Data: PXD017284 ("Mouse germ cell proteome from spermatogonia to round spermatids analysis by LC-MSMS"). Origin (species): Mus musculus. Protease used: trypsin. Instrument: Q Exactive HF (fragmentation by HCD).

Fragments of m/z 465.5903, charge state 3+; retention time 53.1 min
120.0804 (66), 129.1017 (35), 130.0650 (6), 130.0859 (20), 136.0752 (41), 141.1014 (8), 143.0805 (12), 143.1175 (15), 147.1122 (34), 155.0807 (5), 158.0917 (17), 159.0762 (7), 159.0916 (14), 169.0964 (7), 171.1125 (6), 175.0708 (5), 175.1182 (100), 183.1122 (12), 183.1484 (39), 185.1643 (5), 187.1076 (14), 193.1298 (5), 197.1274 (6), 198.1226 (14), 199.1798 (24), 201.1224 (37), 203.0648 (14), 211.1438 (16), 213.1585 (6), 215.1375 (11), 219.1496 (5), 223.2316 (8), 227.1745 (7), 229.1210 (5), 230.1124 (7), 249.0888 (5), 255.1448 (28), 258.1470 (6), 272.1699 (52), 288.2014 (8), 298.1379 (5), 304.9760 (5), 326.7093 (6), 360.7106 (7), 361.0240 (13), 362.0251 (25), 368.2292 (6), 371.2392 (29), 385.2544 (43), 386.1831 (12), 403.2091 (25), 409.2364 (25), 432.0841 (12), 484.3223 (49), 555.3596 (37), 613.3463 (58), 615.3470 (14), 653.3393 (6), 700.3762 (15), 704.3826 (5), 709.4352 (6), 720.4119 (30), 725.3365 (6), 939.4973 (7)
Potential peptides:
1. LLTQDDGPALVPR [99%]
PTMs: none
Theoretical neutral mass: 1393.7565 Da
Precursor error: -5.3 ppm
Explained intensity: 31%
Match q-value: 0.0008
Protein: Iron-sulfur cluster assembly factor IBA57, mitochondrial (Iba57, Q8CAK1)
Species: Mus musculus
Ion assignments: 175.1182 y1, 272.1699 y2, 484.3223 y4, 555.3596 y5, 371.2392 y3, 255.1448 y2-17, 199.1798 a2, 158.0917 y1-17, 227.1745 b2, 709.4352 y7, 326.7093 y6(2+), 725.3365 b7-18